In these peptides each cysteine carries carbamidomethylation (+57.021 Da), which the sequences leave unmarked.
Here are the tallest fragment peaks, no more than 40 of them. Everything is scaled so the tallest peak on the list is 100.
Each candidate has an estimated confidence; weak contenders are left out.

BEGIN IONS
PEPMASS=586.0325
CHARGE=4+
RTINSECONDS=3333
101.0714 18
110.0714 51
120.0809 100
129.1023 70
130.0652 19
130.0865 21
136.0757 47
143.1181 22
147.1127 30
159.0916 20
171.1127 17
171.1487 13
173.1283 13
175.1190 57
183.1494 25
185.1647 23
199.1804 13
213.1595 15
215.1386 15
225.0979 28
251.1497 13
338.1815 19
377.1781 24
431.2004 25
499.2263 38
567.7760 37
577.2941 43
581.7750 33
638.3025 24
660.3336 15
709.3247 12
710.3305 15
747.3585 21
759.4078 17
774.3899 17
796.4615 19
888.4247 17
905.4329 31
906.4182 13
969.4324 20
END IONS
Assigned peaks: y1+ 175.1190, y3+ 377.1781, y5+ 577.2941, y9+ 969.4324, b2+ 225.0979, b3+ 338.1815, b5+ 638.3025, b10++ 581.7750, y6-CH4SO+ 660.3336, y7-CH4SO+ 747.3585, y9-CH4SO+ 905.4329, b8-H2O++ 431.2004, H immonium 110.0714, Y immonium 136.0757, W immonium 159.0916
Suggested sequence: SHLYHPGSPWPIGTSM[Oxidation]SLSDR
Match probability: 90%
Mods: oxidation on M16
Monoisotopic mass: 2340.0957 Da
Error: +2.2 ppm
Share of listed intensity explained: 43%
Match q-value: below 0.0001
Protein match: Neogenin (NEO1, Q92859)
Protein's organism: Homo sapiens
Order taken from the database: S1-H2, Y4-H5, P6-W10, P11-I12, G13-M16, S17-L18, S19-D20

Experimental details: Sample: Homo sapiens. Protein cleavage by trypsin. Recorded with HCD fragmentation (instrument: Q Exactive Plus).